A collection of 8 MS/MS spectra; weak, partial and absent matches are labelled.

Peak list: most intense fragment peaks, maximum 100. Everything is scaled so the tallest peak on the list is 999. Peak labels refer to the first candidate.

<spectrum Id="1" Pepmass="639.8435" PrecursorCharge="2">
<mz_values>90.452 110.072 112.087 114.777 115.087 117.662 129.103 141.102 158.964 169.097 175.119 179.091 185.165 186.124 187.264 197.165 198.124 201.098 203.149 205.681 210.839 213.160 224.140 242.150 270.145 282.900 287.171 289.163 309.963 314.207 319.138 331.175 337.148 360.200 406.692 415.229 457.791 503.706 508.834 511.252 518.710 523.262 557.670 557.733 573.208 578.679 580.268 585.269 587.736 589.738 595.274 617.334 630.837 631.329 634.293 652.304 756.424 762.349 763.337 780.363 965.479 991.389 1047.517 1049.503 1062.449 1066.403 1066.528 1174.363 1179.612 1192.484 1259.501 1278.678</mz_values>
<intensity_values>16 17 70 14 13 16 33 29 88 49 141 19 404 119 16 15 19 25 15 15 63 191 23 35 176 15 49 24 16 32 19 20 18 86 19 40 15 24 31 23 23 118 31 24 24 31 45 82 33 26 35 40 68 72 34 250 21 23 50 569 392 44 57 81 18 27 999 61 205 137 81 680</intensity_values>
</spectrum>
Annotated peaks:
mz,ion
175.119,y1 +R
1066.528,y9
1179.612,y10 +L
213.160,b2 +VL
1049.503,y9-NH3
185.165,a2
314.207,a3
630.837,parent-H2O++
631.329,parent-NH3++
1278.678,parent
112.087,imm(R-NH3)
Top hit: VLEAYTRDVGR, probability 0.85
Precursor mass error: -0.3 ppm; Protein: Cell division cycle protein 48 homolog AF_1297 (NCAV_1715, A0A2K5ATA1)

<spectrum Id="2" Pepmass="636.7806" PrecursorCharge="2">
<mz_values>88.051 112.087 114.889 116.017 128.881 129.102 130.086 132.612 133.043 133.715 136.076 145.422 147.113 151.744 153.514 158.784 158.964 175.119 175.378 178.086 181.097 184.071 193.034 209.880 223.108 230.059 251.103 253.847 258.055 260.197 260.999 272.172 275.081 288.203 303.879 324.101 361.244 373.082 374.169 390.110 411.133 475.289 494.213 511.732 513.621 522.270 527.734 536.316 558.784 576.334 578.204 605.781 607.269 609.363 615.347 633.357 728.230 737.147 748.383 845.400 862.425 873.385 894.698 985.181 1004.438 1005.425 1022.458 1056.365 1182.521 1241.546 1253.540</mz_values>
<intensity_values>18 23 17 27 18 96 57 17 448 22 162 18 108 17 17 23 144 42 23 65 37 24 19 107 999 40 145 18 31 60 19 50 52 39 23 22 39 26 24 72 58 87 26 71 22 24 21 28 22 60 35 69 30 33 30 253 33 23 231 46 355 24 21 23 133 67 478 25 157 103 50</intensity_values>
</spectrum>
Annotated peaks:
mz,ion
147.113,y1 +K
260.197,y2 +L
361.244,y3 +T
475.289,y4 +N
576.334,y5 +T
633.357,y6 +G
748.383,y7 +D
862.425,y8 +N
1022.458,y9 +C(cam)
511.732,y9++
251.103,b2 +SY
411.133,b3 +C(cam)
129.102,y1-H2O
130.086,y1-NH3
615.347,y6-H2O
845.400,y8-NH3
1004.438,y9-H2O
1005.425,y9-NH3
223.108,a2
275.081,internal C(cam)N
324.101,internal YC(cam)
374.169,internal GTNT
390.110,internal C(cam)ND
133.043,imm(C(cam))
136.076,imm(Y)
Top hit: SYC(cam)NDGTNTLK, probability 0.99
Precursor mass error: +1.1 ppm; Protein: Protein-disulfide isomerase (NCAV_1309, A0A2K5AS67)

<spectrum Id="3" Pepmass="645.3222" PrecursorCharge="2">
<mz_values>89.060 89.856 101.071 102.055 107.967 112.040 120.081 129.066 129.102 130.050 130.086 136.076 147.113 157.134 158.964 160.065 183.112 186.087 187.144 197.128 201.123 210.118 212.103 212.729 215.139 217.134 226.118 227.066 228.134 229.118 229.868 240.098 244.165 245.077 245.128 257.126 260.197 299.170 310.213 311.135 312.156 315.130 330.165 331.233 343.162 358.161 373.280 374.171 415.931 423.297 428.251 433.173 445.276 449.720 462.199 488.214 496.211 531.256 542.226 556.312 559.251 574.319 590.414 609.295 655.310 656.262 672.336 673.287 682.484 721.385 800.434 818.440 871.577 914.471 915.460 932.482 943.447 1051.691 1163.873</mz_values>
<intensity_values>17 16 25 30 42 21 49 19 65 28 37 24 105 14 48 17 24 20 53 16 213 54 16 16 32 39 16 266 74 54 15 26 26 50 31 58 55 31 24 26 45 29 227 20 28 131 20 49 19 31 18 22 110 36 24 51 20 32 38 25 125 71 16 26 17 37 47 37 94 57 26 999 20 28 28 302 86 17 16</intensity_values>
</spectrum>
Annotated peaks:
mz,ion
147.113,y1 +K
260.197,y2 +L
331.233,y3 +A
445.276,y4 +N
574.319,y5 +E
721.385,y6 +F
818.440,y7 +P
932.482,y8 +N
130.050,b1 +(ac)-S
245.077,b2 +D
358.161,b3 +I
129.102,y1-H2O
130.086,y1-NH3
428.251,y4-NH3
556.312,y5-H2O
800.434,y7-H2O
914.471,y8-H2O
915.460,y8-NH3
227.066,b2-H2O
102.055,a1
330.165,a3
186.087,internal NA
201.123,internal DI-CO
212.103,internal NP
217.134,internal PF-CO
228.134,internal IN
229.118,internal DI
245.128,internal PF
299.170,internal NAL
315.130,internal ENA
343.162,internal DIN
374.171,internal PFE
462.199,internal FENA
488.214,internal NPFE
559.251,internal PFENA
672.336,internal PFENAL
120.081,imm(F)
Top hit: (ac)-SDINPFENALK, probability 0.99
Precursor mass error: -0.1 ppm; Protein: Glutamate dehydrogenase (gdhA, A0A2K5ASM7)

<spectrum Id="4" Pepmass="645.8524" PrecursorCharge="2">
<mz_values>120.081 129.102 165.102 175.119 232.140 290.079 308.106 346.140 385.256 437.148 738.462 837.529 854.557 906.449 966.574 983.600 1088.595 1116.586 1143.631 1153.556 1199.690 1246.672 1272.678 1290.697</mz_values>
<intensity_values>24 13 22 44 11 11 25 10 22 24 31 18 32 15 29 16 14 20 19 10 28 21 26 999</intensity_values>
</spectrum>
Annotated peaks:
mz,ion
175.119,y1 +R
385.256,y3 +PL
854.557,y7
983.600,y8 +E
1143.631,y9 +C(cam)
308.106,b2 +FC(cam)
437.148,b3 +E
906.449,b7
1116.586,b9 +PL
738.462,y6-NH3
837.529,y7-NH3
966.574,y8-NH3
1088.595,a9
1290.697,parent
120.081,imm(F)
Top hit: FC(cam)EVTLRPLR, probability 0.99
Precursor mass error: -0.9 ppm; Protein: Fe-S oxidoreductase (NCAV_0726, A0A2K5AQL7)

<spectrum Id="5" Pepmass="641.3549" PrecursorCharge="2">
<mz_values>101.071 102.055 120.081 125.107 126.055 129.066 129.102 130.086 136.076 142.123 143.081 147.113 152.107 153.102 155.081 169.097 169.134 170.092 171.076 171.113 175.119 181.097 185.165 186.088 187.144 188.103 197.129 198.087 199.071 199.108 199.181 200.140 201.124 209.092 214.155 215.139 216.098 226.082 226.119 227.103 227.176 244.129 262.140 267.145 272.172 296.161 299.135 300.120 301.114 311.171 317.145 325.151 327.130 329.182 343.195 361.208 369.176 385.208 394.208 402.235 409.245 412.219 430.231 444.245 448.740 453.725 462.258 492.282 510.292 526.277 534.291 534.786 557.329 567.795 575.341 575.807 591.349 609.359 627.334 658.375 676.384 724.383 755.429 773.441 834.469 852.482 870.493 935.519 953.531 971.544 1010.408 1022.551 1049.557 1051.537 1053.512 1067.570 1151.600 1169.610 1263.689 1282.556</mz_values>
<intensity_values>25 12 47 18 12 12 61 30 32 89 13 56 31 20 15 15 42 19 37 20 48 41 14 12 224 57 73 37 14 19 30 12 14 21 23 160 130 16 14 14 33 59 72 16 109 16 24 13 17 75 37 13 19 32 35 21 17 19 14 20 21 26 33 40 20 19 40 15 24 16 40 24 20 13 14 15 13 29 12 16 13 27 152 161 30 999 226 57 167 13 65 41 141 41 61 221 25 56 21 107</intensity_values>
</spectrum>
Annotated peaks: none made
Top hit: unknown

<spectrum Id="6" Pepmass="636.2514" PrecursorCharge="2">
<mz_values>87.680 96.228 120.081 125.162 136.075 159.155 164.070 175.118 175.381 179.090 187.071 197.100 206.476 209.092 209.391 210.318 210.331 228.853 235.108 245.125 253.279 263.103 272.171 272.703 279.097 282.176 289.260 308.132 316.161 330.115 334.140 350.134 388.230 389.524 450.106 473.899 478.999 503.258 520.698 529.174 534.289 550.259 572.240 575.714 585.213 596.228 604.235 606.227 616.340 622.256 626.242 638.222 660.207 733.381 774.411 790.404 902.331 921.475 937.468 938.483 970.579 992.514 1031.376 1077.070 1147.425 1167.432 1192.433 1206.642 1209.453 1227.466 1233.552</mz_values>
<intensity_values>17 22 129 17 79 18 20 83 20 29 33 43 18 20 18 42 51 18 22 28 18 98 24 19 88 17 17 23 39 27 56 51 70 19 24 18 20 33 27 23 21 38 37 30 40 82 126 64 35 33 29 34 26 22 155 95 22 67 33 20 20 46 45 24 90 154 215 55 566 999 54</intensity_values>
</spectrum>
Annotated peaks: none made
Top hit: not identified

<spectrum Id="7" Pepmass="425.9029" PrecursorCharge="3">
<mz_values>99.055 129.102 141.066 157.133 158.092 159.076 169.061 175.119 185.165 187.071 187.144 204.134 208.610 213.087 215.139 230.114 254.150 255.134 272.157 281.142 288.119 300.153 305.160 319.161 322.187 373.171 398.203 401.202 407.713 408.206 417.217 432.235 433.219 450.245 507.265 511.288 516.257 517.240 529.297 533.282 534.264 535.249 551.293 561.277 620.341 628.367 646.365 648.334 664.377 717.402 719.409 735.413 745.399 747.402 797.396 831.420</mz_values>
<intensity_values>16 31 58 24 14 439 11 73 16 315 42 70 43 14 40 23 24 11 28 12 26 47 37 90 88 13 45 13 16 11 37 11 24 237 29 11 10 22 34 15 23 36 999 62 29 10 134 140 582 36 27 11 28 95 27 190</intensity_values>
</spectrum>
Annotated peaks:
mz,ion
204.134,y2 +GK
319.161,y3 +D
300.153,b3 +AID
561.277,b5 +FN
129.102,y1-H2O
157.133,a2
272.157,a3
Top hit: AIDFNLLGIDGK, probability 0.85
Precursor mass error: -0.1 ppm; Protein: Thioredoxin domain-containing protein (NCAV_1787, A0A2K5ATH9)

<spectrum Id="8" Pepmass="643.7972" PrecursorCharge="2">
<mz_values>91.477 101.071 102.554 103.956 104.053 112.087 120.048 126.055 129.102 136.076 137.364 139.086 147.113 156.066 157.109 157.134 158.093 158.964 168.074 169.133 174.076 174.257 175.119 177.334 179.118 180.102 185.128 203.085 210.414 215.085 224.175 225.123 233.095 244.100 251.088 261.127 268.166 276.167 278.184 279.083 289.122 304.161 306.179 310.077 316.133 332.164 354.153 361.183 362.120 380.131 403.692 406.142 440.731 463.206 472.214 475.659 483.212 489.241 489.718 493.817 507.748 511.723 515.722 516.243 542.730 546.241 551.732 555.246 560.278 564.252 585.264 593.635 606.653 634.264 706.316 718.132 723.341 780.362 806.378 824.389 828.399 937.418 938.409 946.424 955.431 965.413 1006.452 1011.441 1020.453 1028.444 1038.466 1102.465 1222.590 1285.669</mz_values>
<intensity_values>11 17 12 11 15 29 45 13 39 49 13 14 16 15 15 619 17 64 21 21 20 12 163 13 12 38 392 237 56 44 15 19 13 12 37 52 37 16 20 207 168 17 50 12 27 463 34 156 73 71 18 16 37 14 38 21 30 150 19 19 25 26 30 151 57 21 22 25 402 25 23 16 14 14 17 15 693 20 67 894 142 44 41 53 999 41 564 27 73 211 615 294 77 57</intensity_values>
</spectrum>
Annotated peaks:
mz,ion
175.119,y1 +R
304.161,y2 +E
361.183,y3 +G
489.241,y4 +Q
560.278,y5 +A
723.341,y6 +Y
824.389,y7 +T
955.431,y8 +M
1102.465,y9 +M(ox)
551.732,y9++
185.128,b2 +AI
332.164,b3 +M(ox)
463.206,b4 +M
564.252,b5 +T
157.109,y1-H2O
158.093,y1-NH3
472.214,y4-NH3
706.316,y6-NH3
806.378,y7-H2O
403.692,y7-H2O++
937.418,y8-H2O
938.409,y8-NH3
1038.466,y9-CH4SO
542.730,y9-H2O++
268.166,b3-CH4SO
546.241,b5-H2O
965.413,b9-H2O
157.134,a2
215.085,internal MT-H2O
233.095,internal MT
251.088,internal M(ox)M-CO
261.127,internal IM(ox)
279.083,internal M(ox)M
362.120,internal M(ox)MT-H2O
380.131,internal M(ox)MT
101.071,imm(Q)
104.053,imm(M)
112.087,imm(R-NH3)
136.076,imm(Y)
Top hit: AIM(ox)MTYAQGER, probability 0.99
Precursor mass error: +0.3 ppm; Protein: Uncharacterized protein (NCAV_0096, A0A2K5ANS5)

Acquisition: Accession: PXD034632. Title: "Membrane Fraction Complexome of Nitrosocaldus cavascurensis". Biological source: Candidatus Nitrosocaldus cavascurensis. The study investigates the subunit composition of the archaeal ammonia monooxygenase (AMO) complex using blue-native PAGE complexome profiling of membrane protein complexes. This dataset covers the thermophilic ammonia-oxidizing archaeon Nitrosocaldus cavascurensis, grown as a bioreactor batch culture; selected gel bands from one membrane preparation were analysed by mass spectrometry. Sample conditions: material: cell membrane fraction; medium: freshwater medium with 1 mM ammonium chloride and 1 mM pyruvate; setting: bioreactor batch culture at 68 °C, pH 7.0; extract: n-dodecyl-beta-D-maltoside solubilized membrane proteins, blue-native PAGE gel bands. Digested with trypsin. MS instrument: Q Exactive HF. Processing: isotope clusters collapsed and converted to charge 1; other peaks left as measured.